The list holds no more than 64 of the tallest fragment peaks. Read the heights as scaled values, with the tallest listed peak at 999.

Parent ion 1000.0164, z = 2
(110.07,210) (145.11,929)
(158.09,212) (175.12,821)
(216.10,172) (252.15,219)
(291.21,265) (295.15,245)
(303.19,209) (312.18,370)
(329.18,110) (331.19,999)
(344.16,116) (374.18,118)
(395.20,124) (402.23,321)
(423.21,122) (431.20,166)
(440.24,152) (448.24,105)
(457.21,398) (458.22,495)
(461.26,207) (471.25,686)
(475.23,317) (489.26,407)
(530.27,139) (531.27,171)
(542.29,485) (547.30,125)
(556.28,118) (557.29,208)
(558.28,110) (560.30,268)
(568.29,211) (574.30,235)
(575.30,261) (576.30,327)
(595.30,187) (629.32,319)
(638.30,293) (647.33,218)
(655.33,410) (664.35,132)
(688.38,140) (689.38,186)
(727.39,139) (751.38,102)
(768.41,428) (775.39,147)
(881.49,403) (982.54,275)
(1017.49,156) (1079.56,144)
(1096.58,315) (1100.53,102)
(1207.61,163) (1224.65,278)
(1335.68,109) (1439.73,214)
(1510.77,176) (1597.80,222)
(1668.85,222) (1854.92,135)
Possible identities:
  (+144.10)-WASASQQNTLLSQQHR	99%
Modified residues: an iTRAQ 4-plex tag on the N-terminus
Formula: C82[13C]3H135N28[15N]O27
Mass error: +1.5 ppm
Explained intensity: 71%
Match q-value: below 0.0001
Source protein: IQ domain-containing protein N (Iqcn, A0A1D5RMD1)
Order not shown by the fragments: none
Interpreted peaks:
ion	m/z
y1	175.12
y2	312.18
y3	440.24
y4	568.29
y5	655.33
y6	768.41
y7	881.49
y8	982.54
y9	1096.58
y10	1224.65
y12	1439.73
y13	1510.77
y14	1597.80
y15	1668.85
b1	331.19
b2	402.23
b3	489.26
b4	560.30
b5	647.33
b6	775.39
b8	1017.49
y1-NH3	158.09
y2-NH3	295.15
y3-NH3	423.21
y5-NH3	638.30
y6-NH3	751.38
y9-NH3	1079.56
y10-NH3	1207.61
y11-NH3	1335.68
b3-H2O	471.25
b4-H2O	542.29
b5-H2O	629.32
b9-H2O	1100.53
a1	303.19
a3	461.26
internal SQ	216.10
internal NTL	329.18
internal SQQ	344.16
imm(H)	110.07
intact tag	145.11

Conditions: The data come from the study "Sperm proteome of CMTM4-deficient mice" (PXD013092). Derived from Mus musculus. Sample conditions: material: sperm; itraq mix: Cmtm4 knockout and wild type. Protease for the digest: trypsin. For these measurements the instrument was Q Exactive.